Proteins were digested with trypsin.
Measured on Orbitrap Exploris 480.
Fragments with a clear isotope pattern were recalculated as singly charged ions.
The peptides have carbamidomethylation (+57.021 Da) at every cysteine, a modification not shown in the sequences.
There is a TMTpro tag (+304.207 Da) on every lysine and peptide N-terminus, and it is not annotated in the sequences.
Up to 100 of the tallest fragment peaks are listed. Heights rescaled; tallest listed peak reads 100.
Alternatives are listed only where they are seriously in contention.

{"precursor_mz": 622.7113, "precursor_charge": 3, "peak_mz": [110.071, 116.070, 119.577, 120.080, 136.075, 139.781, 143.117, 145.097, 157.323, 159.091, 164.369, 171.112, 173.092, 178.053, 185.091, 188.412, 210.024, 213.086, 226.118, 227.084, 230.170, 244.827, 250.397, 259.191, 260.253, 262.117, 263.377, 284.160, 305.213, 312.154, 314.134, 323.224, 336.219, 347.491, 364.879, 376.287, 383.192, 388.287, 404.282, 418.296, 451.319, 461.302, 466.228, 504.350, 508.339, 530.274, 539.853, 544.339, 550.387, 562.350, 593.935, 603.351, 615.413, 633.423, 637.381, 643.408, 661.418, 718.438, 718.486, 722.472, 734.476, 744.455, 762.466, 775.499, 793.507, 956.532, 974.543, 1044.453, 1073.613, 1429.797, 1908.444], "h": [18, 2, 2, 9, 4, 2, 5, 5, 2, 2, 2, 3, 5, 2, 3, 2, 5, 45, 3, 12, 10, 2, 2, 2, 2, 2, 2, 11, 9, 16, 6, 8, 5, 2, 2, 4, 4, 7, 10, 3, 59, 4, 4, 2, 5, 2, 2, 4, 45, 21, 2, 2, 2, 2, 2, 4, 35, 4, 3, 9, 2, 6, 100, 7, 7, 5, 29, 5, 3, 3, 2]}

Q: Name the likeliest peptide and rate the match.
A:
1. VGTVTPDVATAVK [secure]

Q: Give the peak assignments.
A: 451.319 = y1; 550.387 = y2; 722.472 = y4; 793.507 = y5; 603.351 = y9^2; 404.282 = b1; 461.302 = b2; 562.350 = b3; 661.418 = b4; 762.466 = b5; 974.543 = b7; 1073.613 = b8; 775.499 = y5-H2O; 544.339 = b3-H2O; 643.408 = b4-H2O; 744.455 = b5-H2O; 956.532 = b7-H2O; 376.287 = a1; 633.423 = a4; 734.476 = a5; 143.117 = int. VA-CO; 145.097 = int. AT-CO; 171.112 = int. VA; 173.092 = int. AT; 185.091 = int. PD-CO; 213.086 = int. PD; 312.154 = int. PDV; 314.134 = int. TPD; 383.192 = int. PDVA; 305.213 = tag ion

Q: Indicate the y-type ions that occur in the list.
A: y1, y2, y4, y5 and y9.

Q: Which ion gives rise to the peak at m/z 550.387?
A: The ion observed at m/z 550.387 is y2. It represents the last 2 residues (VK), charge 1+.

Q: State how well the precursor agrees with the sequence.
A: A theoretical m/z of 622.7112 puts the error at +0.1 ppm.

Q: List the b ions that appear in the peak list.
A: b1, b2, b3, b4, b5, b7 and b8.